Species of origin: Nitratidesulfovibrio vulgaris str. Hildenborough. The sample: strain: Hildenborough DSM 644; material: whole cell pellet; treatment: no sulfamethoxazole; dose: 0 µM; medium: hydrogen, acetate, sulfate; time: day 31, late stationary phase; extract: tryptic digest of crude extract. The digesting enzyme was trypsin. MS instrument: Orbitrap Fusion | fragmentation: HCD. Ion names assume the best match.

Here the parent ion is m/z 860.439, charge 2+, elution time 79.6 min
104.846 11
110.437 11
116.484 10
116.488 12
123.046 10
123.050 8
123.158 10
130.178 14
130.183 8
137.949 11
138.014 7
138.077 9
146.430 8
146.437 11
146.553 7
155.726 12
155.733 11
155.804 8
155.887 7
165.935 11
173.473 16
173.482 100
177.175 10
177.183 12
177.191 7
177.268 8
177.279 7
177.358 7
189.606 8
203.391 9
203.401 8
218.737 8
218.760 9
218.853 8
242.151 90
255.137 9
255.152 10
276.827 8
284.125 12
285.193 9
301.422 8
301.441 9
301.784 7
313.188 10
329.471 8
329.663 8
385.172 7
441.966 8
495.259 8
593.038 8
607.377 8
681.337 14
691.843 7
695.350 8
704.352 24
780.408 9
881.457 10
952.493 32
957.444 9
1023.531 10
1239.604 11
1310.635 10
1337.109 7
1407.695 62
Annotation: b3 (242.151), int. PAD (284.125), a4 (285.193), b4 (313.188), int. PADT (385.172), y4 (495.259), y5 (681.337), y13-H2O^2+ (695.350), y13^2+ (704.352), y6 (780.408), y7 (881.457), y8 (952.493), y9 (1023.531), y11 (1239.604), y12 (1310.635), y13 (1407.695)
Call: GALAPADTAATVWNAYK (99%)
Calculated monoisotopic mass: 1718.8628 Da; Explained intensity: 38%; Bonds covered: 10 of 16; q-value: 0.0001; From protein: Lipoprotein (DVU_1582, Q72BQ2); Precursor neutral mass: 1718.863 Da; Stretches of unproven order: G1-L3, D7-T8, N14-K17